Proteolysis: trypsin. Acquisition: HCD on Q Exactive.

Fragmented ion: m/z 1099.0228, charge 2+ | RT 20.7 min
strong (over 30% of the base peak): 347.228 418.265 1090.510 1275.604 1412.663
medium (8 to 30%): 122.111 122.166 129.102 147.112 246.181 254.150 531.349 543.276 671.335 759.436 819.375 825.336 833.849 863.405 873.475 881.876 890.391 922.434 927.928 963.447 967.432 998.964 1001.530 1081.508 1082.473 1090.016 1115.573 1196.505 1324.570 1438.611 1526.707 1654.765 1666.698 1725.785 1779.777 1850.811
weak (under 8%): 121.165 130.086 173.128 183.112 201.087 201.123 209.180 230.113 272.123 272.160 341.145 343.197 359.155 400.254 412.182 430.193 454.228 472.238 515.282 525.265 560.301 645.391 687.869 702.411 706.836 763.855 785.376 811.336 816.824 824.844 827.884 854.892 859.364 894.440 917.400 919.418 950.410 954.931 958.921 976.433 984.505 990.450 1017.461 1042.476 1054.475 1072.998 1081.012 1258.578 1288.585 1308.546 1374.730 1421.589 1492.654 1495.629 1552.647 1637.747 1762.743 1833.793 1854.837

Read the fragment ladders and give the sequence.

Precursor: m/z 1099.0228; charge: 2+; neutral mass: 2196.031 Da.

Take water plus a proton (19.018) as the start and read the y series from the C-terminus:
y1 147.112: +128.094 = K
y2 246.181: +99.069 = V
y3 347.228: +101.047 = T
y4 418.265: +71.037 = A
y5 531.349: +113.084 = L/I
y6 645.391: +114.042 = N
y7 702.411: +57.020 = G
y8 759.436: +57.025 = G
y9 873.475: +114.039 = N
y10 1001.530: +128.055 = Q
y11 1115.573: +114.043 = N
y12 1275.604: +160.031 = C(+57.02)
y13 1412.663: +137.059 = H
y14 1526.707: +114.044 = N
y15 1654.765: +128.058 = Q
y17 1854.837: +200.072 = perhaps A + E (order unknown)
Final y -> MH+: 342.20 = a gap that this step does not resolve

b ladder, starting at 1.007 for a proton, read from the N-terminus:
b2 201.123: +200.116 = perhaps L/I + S, or T + V (order unknown)
b3 272.160: +71.037 = A
b4 343.197: +71.037 = A
b5 472.238: +129.041 = E
b6 543.276: +71.038 = A
b7 671.335: +128.059 = Q
b8 785.376: +114.041 = N
b9 922.434: +137.058 = H
b10 1082.473: +160.039 = C(+57.02)
b11 1196.505: +114.032 = N
b12 1324.570: +128.065 = Q
b13 1438.611: +114.041 = N
b14 1495.629: +57.018 = G
b15 1552.647: +57.018 = G
b16 1666.698: +114.051 = N
b17 1779.777: +113.079 = L/I
b18 1850.811: +71.034 = A
Difference between MH+ less water and the last b ion: 328.22 = a gap that this step does not resolve

What the steps support is [gap 200.116]AAEAQNHC[Carbamidomethyl]NQNGGNLATVK; they leave the rest open. L stands for leucine or isoleucine, which have the same mass.

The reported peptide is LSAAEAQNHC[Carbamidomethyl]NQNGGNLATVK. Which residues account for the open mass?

- LS: calculated 200.116, observed 200.116
Calculated mass 2196.034 Da; observed 2196.031 Da.

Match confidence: 99%
Assigned peaks:
129.102,y1-H2O
130.086,y1-NH3
147.112,y1
173.128,a2
183.112,b2-H2O
201.087,int. AE
201.123,b2
230.113,int. SAA
246.181,y2
254.150,b3-H2O
272.123,int. AAE
272.160,b3
343.197,b4
347.228,y3
359.155,int. SAAE
400.254,y4-H2O
418.265,y4
454.228,b5-H2O
472.238,b5
515.282,a6
525.265,b6-H2O
531.349,y5
543.276,b6
645.391,y6
671.335,b7
702.411,y7
706.836,y13^2
759.436,y8
763.855,y14^2
785.376,b8
819.375,y15-NH3^2
824.844,b16-H2O^2
825.336,b16-NH3^2
827.884,y15^2
833.849,b16^2
854.892,y16-NH3^2
863.405,y16^2
873.475,y9
881.876,b17-NH3^2
890.391,b17^2
894.440,a9
917.400,b18-NH3^2
919.418,y17-NH3^2
922.434,b9
927.928,y17^2
954.931,y18-NH3^2
963.447,y18^2
967.432,b19-H2O^2
976.433,b19^2
984.505,y10-NH3
990.450,y19-NH3^2
998.964,y19^2
1001.530,y10
1017.461,b20-NH3^2
1042.476,y20^2
1054.475,a10
1082.473,b10
1090.016,prec-H2O^2
1090.510,prec-NH3^2
1115.573,y11
1196.505,b11
1258.578,y12-NH3
1275.604,y12
1324.570,b12
1412.663,y13
1421.589,b13-NH3
1438.611,b13
1495.629,b14
1526.707,y14
1552.647,b15
1637.747,y15-NH3
1654.765,y15
1666.698,b16
1762.743,b17-NH3
1779.777,b17
1833.793,b18-NH3
1850.811,b18
1854.837,y17